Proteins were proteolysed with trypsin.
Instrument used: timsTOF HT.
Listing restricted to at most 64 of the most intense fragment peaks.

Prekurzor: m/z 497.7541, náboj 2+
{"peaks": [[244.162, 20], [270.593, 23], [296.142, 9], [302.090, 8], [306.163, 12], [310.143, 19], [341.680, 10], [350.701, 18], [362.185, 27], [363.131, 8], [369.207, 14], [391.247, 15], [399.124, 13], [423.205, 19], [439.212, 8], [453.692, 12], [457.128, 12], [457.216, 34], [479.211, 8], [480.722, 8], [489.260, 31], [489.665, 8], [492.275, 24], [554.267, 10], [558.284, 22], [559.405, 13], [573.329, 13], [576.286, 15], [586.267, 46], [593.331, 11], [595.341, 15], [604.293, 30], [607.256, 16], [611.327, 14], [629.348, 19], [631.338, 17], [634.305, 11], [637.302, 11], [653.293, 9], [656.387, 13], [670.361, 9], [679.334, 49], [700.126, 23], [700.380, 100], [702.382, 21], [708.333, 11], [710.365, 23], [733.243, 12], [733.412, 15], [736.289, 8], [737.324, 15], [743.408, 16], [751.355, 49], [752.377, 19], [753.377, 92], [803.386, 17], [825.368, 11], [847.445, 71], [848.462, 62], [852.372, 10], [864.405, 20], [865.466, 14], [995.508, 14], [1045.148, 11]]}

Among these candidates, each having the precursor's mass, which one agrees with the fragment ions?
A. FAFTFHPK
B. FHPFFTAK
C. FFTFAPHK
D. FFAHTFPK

D: FFAHTFPK. Compare the matched b and y ions: 4 for A, 1 for B, 2 for C and 7 for D.

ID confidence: confident
Fragment ions: 244.162 is y2, 492.275 is y4, 629.348 is y5, 700.380 is y6, 847.445 is y7, 604.293 is b5, 751.355 is b6, 611.327 is y5-18, 306.163 is y5-18(2+), 586.267 is b5-18, 457.216 is internal FAHT